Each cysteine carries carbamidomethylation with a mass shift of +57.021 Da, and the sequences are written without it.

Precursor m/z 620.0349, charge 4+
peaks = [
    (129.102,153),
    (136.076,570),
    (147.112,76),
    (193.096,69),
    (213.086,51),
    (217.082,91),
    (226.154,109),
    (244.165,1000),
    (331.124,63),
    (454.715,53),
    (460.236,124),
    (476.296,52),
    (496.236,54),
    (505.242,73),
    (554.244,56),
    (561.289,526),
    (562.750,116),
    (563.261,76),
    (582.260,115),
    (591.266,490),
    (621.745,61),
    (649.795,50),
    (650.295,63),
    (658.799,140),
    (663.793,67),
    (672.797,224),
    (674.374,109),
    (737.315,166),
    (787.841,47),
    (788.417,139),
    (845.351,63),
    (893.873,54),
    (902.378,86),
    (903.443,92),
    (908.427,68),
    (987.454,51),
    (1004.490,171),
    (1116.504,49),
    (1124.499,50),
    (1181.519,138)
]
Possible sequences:
- KPLHADMDTN[Deamidated]GYETDNLTTDPK (confidence 0.99)
Elemental formula: C104H161N27O41S
Precursor mass error: +1.7 ppm
Backbone bonds with an ion: 15 of 21
Source protein: Mesoderm induction early response protein 1 (MIER1, Q8N108)
Position in protein: 435-456
Species: Homo sapiens
Precursor neutral mass: 2476.110 Da
Stretches of unproven order: K1-P2, L3-H4, A5-D8, T19-D20
Annotation:
y1-H2O	129.10
imm(Y)	136.08
y1	147.11
int DP	213.09
int DT	217.08
b2	226.15
y2	244.17
int TDN	331.12
b8^2+	454.72
y4	460.24
b4	476.30
b9-H2O^2+	496.24
b9^2+	505.24
b10-NH3^2+	554.24
y5	561.29
b10^2+	562.75
b11-H2O^2+	582.26
b11^2+	591.27
b12-H2O^2+	663.79
b12^2+	672.80
y6	674.37
b13^2+	737.32
b14^2+	787.84
y7	788.42
b15^2+	845.35
b16-NH3^2+	893.87
b16^2+	902.38
y8	903.44
b8	908.43
y9-NH3	987.45
y9	1004.49
y10-NH3	1116.50
b10	1124.50
b11	1181.52

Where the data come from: Species: Homo sapiens. Enzyme: trypsin. Dissociation method: HCD.